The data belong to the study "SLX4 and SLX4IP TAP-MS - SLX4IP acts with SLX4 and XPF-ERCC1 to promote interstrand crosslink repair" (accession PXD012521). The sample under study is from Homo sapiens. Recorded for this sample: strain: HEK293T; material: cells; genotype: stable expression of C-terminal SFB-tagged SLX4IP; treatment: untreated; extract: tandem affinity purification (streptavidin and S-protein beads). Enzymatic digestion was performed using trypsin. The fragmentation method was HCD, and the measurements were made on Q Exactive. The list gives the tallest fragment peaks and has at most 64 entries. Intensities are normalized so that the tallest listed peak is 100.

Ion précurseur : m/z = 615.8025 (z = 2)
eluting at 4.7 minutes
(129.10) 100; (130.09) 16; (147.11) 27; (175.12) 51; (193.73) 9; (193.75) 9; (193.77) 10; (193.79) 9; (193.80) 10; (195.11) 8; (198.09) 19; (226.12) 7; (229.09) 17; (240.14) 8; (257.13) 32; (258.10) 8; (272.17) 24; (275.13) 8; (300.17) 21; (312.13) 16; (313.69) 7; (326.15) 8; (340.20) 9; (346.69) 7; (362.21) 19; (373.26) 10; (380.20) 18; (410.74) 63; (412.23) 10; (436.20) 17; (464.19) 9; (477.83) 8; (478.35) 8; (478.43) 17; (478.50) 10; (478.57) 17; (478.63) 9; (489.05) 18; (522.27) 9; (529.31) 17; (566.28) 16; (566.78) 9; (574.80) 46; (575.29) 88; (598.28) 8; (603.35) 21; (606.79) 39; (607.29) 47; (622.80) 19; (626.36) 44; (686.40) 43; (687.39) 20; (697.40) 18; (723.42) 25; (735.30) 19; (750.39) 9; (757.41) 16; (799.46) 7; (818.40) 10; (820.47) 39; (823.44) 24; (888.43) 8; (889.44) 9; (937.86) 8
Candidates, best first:
1. QSQHM(ox)TEVVR (confidence 90%)
Modified residues: oxidation on M5
Molecular formula: C49H83N17O18S
Theoretical neutral mass: 1229.5823 Da
Bonds covered: 4 of 9
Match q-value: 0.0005
Order not fixed by the main ion series: Q1-H4, T6-E7
Peak identities:
- 175.12: y1
- 607.29: prec-NH3 2+
- 606.79: prec-H2O 2+
- 823.44: y7-CH4SO
- 603.35: y5
- 198.09: b2-H2O
- 373.26: y3
- 750.39: y6
- 464.19: b4-NH3
- 326.15: b3-H2O